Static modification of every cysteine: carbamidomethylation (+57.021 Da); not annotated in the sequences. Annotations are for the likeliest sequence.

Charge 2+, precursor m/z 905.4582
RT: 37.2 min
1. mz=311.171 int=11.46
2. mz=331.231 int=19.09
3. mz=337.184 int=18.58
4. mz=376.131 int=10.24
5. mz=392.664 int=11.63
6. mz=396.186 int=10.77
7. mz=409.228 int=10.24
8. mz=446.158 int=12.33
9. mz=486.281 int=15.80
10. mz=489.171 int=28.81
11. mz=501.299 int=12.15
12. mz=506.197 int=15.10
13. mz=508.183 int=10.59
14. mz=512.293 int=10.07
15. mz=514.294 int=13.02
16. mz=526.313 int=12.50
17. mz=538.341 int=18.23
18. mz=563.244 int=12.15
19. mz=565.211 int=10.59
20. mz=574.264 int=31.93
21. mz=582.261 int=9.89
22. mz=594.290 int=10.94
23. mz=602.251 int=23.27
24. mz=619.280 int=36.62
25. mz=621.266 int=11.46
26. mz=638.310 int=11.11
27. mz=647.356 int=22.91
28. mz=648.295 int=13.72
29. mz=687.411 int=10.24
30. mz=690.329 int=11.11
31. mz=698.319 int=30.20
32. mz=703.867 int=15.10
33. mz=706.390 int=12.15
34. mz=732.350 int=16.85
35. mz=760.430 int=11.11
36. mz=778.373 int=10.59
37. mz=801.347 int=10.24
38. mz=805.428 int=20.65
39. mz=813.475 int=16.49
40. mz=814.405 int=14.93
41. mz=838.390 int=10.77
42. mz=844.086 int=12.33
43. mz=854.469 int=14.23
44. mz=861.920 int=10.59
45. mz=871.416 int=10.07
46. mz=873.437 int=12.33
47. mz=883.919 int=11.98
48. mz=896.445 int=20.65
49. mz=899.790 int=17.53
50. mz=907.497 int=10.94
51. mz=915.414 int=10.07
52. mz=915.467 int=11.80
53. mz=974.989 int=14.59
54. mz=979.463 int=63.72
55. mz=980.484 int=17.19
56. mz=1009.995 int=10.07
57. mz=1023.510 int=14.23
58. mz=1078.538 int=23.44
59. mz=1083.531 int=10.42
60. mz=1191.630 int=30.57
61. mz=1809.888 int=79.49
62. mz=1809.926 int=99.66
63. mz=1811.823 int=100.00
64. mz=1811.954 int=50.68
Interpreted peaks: y3 331.231; y6 647.356; y9 979.463; y10 1078.538; y11 1191.630; b5 506.197; b6 619.280; y9-CH4SO 915.467; b5-NH3 489.171; b6-NH3 602.251; b8-NH3 814.405; p-H2O^2 896.445; p 1809.888
Ranking:
#1 GYNGNILVNAM(+15.99)CVGLAK - 90%
PTMs: oxidation on M11 | Mass error: +5.8 ppm | Explained intensity: 30% | Backbone bonds with an ion: 6 of 16 | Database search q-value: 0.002 | Protein: Phosphoribosylformylglycinamidine synthase subunit PurL (purL, Q9A5F0) | Precursor neutral mass: 1808.902 Da | Order taken from the database: G1-N5, N9-M11, C12-G14, L15-K17

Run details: The biological material was derived from Caulobacter vibrioides NA1000. Sample details: strain: NA1000; material: whole cells. Digestion enzyme: trypsin. What were the spectra measured on? timsTOF Pro.